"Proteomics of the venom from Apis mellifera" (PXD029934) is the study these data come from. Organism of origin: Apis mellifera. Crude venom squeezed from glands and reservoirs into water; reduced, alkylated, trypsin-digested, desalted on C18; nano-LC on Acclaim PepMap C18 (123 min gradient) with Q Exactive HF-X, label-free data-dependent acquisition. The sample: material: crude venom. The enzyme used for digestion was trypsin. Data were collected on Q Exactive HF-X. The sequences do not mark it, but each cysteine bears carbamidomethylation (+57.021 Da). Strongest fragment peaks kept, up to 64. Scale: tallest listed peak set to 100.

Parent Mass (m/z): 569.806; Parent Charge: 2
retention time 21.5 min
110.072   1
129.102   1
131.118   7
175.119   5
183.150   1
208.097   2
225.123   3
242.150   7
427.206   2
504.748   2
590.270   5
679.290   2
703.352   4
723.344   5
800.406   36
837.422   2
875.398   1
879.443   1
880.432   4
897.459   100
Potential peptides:
- IQPPLYHDR: high
PTMs: none; Intensity explained: 92%
Labelled peaks: y1 at 175.119, y3 at 427.206, y4 at 590.270, y5 at 703.352, y6 at 800.406, y7 at 897.459, b2 at 242.150, y7-H2O at 879.443, y7-NH3 at 880.432, y8-NH3 2+ at 504.748, b2-NH3 at 225.123, int. PPLYHD at 723.344, imm. H at 110.072